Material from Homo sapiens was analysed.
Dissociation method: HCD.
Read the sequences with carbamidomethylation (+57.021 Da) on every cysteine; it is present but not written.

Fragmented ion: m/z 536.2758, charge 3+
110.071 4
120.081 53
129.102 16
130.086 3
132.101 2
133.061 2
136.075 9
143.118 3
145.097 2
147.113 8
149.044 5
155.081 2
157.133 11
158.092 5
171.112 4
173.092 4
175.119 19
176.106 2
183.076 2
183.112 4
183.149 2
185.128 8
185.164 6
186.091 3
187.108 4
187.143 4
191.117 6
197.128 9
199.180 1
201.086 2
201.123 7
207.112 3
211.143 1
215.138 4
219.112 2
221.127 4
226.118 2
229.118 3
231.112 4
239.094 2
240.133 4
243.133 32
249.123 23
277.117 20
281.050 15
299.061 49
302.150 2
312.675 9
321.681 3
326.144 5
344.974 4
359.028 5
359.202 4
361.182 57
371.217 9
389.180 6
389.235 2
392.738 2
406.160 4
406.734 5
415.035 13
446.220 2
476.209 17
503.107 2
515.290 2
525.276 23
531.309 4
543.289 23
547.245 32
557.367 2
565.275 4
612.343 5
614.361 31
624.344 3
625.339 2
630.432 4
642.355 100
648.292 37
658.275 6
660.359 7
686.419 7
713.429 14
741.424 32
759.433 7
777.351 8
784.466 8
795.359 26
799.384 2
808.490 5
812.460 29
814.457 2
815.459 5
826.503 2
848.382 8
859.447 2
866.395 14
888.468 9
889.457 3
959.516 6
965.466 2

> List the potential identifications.
RTTPSVVAFTADGER (almost certain, 99%)

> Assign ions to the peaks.
120.081 F immonium; 143.118 int VA-28; 145.097 int TA-28; 155.081 int TA-18; 158.092 y1-17; 171.112 int VA; 173.092 int TA; 175.119 y1; 187.108 int SV; 191.117 int AF-28; 219.112 int AF; 221.127 int FT-28; 231.112 int FT-18; 249.123 int FT; 312.675 b6-18^2+; 321.681 b6^2+; 359.202 b3; 361.182 y3; 371.217 b7^2+; 389.180 y7-18^2+; 406.734 b8^2+; 476.209 y4; 515.290 a5; 525.276 b5-18; 543.289 b5; 547.245 y5; 614.361 a6; 624.344 b6-18; 642.355 b6; 648.292 y6; 713.429 a7; 741.424 b7; 777.351 y7-18; 784.466 a8; 795.359 y7; 812.460 b8; 848.382 y8-18; 866.395 y8; 965.466 y9

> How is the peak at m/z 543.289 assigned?
The peak at m/z 543.289 comes from b5, that is, the first 5 residues (RTTPS), charge 1+.